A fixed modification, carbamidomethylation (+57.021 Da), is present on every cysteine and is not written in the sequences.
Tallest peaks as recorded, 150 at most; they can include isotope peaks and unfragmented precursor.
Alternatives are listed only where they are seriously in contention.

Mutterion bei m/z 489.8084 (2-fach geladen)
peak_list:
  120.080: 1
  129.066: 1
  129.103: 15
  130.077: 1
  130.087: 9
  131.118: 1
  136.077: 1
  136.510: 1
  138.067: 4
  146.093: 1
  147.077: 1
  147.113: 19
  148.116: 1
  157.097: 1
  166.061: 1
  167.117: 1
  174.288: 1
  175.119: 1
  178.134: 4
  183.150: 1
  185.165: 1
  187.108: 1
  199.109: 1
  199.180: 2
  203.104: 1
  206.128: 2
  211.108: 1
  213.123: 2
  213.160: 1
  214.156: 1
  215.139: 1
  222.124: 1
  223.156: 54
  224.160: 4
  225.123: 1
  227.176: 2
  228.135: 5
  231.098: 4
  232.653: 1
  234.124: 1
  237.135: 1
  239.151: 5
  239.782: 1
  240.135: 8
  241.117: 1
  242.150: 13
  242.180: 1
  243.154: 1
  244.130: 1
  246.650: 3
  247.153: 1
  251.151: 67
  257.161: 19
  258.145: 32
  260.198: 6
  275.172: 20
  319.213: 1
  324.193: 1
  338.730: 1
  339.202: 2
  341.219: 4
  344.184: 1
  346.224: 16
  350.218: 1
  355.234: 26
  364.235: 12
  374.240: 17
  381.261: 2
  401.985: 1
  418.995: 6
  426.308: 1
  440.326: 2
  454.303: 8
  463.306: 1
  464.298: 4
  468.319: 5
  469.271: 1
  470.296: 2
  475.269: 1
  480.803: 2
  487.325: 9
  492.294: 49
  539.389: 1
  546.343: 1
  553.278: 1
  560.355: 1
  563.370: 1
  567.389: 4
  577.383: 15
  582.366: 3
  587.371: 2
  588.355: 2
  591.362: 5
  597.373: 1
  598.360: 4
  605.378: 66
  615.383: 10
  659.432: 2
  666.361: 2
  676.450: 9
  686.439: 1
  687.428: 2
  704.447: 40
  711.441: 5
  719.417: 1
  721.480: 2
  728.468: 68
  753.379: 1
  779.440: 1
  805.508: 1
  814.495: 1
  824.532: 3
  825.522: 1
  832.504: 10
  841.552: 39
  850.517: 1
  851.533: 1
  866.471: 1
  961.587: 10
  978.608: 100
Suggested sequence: HLLQIVQK
Match confidence: very high, 99%
Modifications: none
Formula: C45H79N13O11
Calculated mass: 977.6022 Da
Explained intensity: 88%
Cleavages seen: 7 of 7
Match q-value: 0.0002
Source protein: Protein penguin (LOC113492123, A0A7E5VAD4)
Position in protein: 637-644
Taxon: Trichoplusia ni
Neutral mass: 977.602 Da
Matched peaks: y1 at 147.113, y2 at 275.172, y3 at 374.240, y4 at 487.325, y5 at 615.383, y6 at 728.468, y7 at 841.552, b2 at 251.151, b3 at 364.235, b4 at 492.294, b4++ at 246.650, b5 at 605.378, b6 at 704.447, b7 at 832.504, y1-H2O at 129.103, y1-NH3 at 130.087, y2-H2O at 257.161, y2-NH3 at 258.145, y4-NH3 at 470.296, y5-NH3 at 598.360, y6-NH3 at 711.441, y7-NH3 at 824.532, b3-H2O at 346.224, b4-NH3 at 475.269, b5-H2O at 587.371, b5-NH3 at 588.355, b6-H2O at 686.439, b7-H2O at 814.495, a2 at 223.156, a4 at 464.298, a5 at 577.383, a6 at 676.450, precursor-H2O++ at 480.803, precursor at 978.608, IV-CO internal at 185.165, LL-CO internal at 199.180, IV internal at 213.160, LQ-CO internal at 214.156, LL internal at 227.176, VQ internal at 228.135, LQ internal at 242.150, QIV internal at 341.219, LLQ internal at 355.234, LQIV internal at 454.303, LLQI internal at 468.319, y1 isotope at 148.116, a2 isotope at 224.160, LQ internal isotope at 243.154, b4++ isotope at 247.153

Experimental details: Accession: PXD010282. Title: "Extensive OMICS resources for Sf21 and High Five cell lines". The study covers Spodoptera frugiperda and Trichoplusia ni. Recorded for this sample: strain: High Five; material: cells; extract: tryptic peptides, high pH reversed-phase prefractionated; method: MaxQuant Andromeda peak list, HCD FTMS. Digestion enzyme: trypsin. These are deconvoluted peaks, so an ion of higher charge, the precursor included, can appear at its 1+ m/z.